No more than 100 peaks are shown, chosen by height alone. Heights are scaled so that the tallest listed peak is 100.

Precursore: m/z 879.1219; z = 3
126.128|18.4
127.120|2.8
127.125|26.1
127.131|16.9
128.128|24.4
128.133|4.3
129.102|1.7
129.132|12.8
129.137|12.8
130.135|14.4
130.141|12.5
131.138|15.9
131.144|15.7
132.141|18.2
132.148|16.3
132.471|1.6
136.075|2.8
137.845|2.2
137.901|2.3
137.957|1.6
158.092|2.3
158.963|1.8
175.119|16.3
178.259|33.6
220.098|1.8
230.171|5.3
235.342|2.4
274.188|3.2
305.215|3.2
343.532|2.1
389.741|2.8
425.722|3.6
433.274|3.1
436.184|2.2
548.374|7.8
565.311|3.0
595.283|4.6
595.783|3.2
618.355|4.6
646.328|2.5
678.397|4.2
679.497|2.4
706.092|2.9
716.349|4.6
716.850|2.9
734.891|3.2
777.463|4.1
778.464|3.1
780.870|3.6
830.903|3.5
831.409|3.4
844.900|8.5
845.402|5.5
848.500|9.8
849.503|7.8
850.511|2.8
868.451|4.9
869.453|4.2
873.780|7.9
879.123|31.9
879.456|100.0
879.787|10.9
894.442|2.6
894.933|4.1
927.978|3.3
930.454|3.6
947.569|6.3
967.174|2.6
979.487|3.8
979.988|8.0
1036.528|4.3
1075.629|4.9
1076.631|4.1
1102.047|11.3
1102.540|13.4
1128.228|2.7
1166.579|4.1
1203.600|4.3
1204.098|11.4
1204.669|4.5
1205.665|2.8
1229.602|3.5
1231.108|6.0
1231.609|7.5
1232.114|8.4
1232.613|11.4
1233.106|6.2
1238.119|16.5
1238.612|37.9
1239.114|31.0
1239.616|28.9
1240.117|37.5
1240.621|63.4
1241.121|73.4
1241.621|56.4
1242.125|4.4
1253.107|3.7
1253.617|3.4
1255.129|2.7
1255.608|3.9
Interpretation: [TMTpro]-QGQYSPMAIEEQVAVIYAGVR with a sodium ion in place of a proton (+21.982 Da); the site is not settled
Certainty: highly likely
From protein: ATP synthase F(1) complex subunit alpha, mitochondrial (Atp5f1a, Q03265) | Position in protein: 473-493 | Species: Mus musculus | Neutral mass: 2634.344 Da
Ion assignments:
  126.128 tag reporter
  127.120 tag reporter
  127.125 tag reporter
  127.131 tag reporter
  128.128 tag reporter
  128.133 tag reporter
  129.132 tag reporter
  129.137 tag reporter
  130.135 tag reporter
  130.141 tag reporter
  131.138 tag reporter
  131.144 tag reporter
  132.141 tag reporter
  132.148 tag reporter
  136.075 imm. Y
  158.092 y1-NH3
  175.119 y1
  274.188 y2
  305.215 tag ion
  433.274 b1
  436.184 GQYS internal
  565.311 y5
  618.355 b3
  678.397 y6
  734.891 y13^2
  777.463 y7
  778.464 y7+i
  848.500 y8
  849.503 y8+i
  850.511 y8+2i
  868.451 b5
  869.453 b5+i
  879.123 precursor^3
  927.978 y17^2
  947.569 y9
  1075.629 y10
  1076.631 y10+i
  1102.047 y20^2
  1102.540 y20^2+i
  1204.669 y11
  1205.665 y11+i

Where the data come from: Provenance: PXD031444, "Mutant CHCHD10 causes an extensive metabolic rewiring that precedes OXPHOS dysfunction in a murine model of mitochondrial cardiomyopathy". Species sampled: Mus musculus. Experimental condition: material: heart. Protease used: trypsin. Fragment spectra were generated by HCD and measured on Orbitrap Fusion Lumos.